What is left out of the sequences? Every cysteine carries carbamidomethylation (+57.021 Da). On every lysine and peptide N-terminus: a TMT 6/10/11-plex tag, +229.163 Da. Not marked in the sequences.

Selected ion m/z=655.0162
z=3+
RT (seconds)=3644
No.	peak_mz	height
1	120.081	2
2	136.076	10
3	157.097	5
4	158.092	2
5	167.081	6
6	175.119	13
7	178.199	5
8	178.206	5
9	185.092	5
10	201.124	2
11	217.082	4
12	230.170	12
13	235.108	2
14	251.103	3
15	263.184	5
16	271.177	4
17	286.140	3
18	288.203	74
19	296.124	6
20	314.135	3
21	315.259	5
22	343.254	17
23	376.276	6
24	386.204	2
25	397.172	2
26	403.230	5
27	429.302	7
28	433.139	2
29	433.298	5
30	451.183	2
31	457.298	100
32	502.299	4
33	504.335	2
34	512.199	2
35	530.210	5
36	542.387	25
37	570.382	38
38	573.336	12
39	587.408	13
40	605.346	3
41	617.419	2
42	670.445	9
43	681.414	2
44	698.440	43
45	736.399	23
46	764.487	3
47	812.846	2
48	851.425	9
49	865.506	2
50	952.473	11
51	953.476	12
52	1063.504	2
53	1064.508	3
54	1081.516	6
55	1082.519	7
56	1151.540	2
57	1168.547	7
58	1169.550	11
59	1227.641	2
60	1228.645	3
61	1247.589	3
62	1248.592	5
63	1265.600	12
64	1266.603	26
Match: LNIQPSETDYAVDIR, 99%
Chemical formula: C83[13C]4H140N21[15N]O29
Theoretical neutral mass: 1962.0261 Da
Matched intensity: 82%
Precursor neutral mass: 1962.027 Da
Assigned peaks:
  457.30 b2
  288.20 y2
  698.44 b4
  570.38 b3
  542.39 a3
  736.40 y6
  343.25 b1
  175.12 y1
  230.17 cleaved tag
  1265.60 y11
  953.48 y8 13C
  573.34 y5
  952.47 y8
  136.08 Y immonium
  670.45 a4
  851.43 y7
  1168.55 y10
  1082.52 y9 13C
  429.30 a2
  1081.52 y9
  296.12 int. PSE-H2O
  167.08 int. PS-H2O
  185.09 int. PS
  403.23 y3
  315.26 a1
  530.21 int. PSETD
  157.10 int. PS-CO
  217.08 int. SE
  271.18 y2-NH3
  502.30 y4
  314.14 int. PSE
  1247.59 y11-H2O
  286.14 int. AVD
  1228.65 b9 13C
  681.41 b4-NH3
  1063.50 y9-H2O
  158.09 y1-NH3
  1227.64 b9
  451.18 int. TDYA
  865.51 b6-NH3
  235.11 int. YA
  386.20 y3-NH3

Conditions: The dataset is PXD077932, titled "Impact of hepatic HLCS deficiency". The material is from Mus musculus. Conditions of this sample: run type: fraction series; material: liver; genotype: Hlcs floxed; time: 24 h fasted; tmt mix: eGFP-injected control and iCre-injected Hlcs liver knockout; fraction: 14. The sample was digested using trypsin. Which instrument and fragmentation? Orbitrap Fusion Lumos and HCD.